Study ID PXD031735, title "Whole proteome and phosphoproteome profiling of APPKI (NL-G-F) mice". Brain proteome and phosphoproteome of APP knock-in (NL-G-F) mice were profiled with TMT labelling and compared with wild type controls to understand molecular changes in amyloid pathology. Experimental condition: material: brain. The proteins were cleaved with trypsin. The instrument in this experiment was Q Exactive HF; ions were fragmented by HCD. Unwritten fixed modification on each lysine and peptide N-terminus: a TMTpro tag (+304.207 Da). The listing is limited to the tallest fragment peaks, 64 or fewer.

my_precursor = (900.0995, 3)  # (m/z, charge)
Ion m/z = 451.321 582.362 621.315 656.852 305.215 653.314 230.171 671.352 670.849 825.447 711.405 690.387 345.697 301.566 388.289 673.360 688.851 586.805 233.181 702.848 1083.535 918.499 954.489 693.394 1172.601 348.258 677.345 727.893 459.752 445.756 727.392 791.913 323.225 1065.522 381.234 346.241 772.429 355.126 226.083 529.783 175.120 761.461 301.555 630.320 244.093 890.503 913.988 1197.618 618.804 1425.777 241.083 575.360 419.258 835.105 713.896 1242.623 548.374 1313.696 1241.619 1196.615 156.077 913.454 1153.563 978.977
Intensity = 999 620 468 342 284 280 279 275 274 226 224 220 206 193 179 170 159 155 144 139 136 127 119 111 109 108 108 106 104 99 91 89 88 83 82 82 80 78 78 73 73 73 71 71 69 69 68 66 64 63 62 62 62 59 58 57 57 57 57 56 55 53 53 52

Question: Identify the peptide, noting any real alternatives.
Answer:
1. NRDVEM(ox)GNS(ph)VIEENEMK [0.99]

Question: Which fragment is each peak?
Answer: y_1 = 451.321 | y_2 = 582.362 | tag ion = 305.215 | b_9-H3PO4^2 = 653.314 | y_4 = 825.447 | y_3 = 711.405 | b_3 = 690.387 | b_3^2 = 345.697 | b_3-NH3 = 673.360 | b_10-H3PO4^2 = 702.848 | y_6 = 1083.535 | b_5 = 918.499 | y_5 = 954.489 | y_3-H2O = 693.394 | b_8-CH4SO = 1172.601 | b_5^2 = 459.752 | b_4-NH3 = 772.429 | EN-H2O internal = 226.083 | EN internal = 244.093 | a_5 = 890.503 | y_7 13C = 1197.618 | b_8^2 = 618.804 | b_2 = 575.360 | b_1 = 419.258 | y_7 = 1196.615

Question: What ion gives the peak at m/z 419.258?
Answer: You are looking at b_1 at m/z 419.258, which corresponds to the first residue (N), charge 1+.

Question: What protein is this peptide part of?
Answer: Excitatory amino acid transporter 1 (Slc1a3, P56564), residues 504 to 520.